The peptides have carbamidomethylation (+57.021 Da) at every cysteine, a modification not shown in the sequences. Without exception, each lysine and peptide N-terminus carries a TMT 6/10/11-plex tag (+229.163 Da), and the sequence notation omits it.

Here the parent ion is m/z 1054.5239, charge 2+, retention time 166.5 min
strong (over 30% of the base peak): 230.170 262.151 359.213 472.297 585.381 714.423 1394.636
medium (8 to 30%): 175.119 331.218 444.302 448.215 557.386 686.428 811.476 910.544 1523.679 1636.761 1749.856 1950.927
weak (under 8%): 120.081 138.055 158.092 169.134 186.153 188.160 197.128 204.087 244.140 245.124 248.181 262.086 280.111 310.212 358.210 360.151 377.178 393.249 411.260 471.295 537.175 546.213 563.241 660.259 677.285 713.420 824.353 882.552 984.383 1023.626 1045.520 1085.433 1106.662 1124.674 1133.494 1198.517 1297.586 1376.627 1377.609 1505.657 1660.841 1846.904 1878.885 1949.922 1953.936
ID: ELIEPVLTCFNDADSR - 90%
Mods: only the fixed ones
Formula: C88[13C]4H147N22[15N]O31S
Theoretical neutral mass: 2107.0459 Da
Precursor mass error: -6.0 ppm
Share of listed intensity explained: 93%
Bond coverage: 15 of 15
Protein match: Protein VAC14 homolog (VAC14, Q08AM6)
Protein positions: 93-108
Organism: Homo sapiens
Fragment annotation: 120.08 (immonium F) | 158.09 (y(1)-17) | 169.13 (internal PV-28) | 175.12 (y(1)) | 197.13 (internal PV) | 230.17 (intact tag) | 244.14 (y(2)-18) | 245.12 (y(2)-17) | 262.09 (internal TC) | 262.15 (y(2)) | 310.21 (internal PVL) | 331.22 (a(1)) | 359.21 (b(1)) | 360.15 (y(3)-17) | 377.18 (y(3)) | 411.26 (internal PVLT) | 444.30 (a(2)) | 448.22 (y(4)) | 472.30 (b(2)) | 537.18 (internal CFND) | 546.21 (y(5)-17) | 557.39 (a(3)) | 563.24 (y(5)) | 585.38 (b(3)) | 660.26 (y(6)-17) | 677.29 (y(6)) | 686.43 (a(4)) | 714.42 (b(4)) | 811.48 (b(5)) | 824.35 (y(7)) | 882.55 (a(6)) | 910.54 (b(6)) | 984.38 (y(8)) | 1023.63 (b(7)) | 1045.52 (parent-18^2+) | 1085.43 (y(9)) | 1106.66 (b(8)-18) | 1124.67 (b(8)) | 1198.52 (y(10)) | 1297.59 (y(11)) | 1376.63 (y(12)-18) | 1377.61 (y(12)-17) | 1394.64 (y(12)) | 1505.66 (y(13)-18) | 1523.68 (y(13)) | 1636.76 (y(14)) | 1660.84 (b(12)) | 1749.86 (y(15)) | 1846.90 (b(14))

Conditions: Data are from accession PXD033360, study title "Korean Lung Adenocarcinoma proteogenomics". Sample species: Homo sapiens. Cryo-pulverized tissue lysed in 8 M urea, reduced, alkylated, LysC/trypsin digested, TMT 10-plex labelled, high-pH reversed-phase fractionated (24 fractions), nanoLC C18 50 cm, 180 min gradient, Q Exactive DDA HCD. Sample conditions: material: lung tissue; clinical group: never-smoker lung adenocarcinoma without EGFR or ALK alteration; extract: tryptic peptides, high-pH reversed-phase fraction, global proteome; fraction: 11. Enzyme used for proteolysis: trypsin. Instrument: Q Exactive (fragmentation by HCD).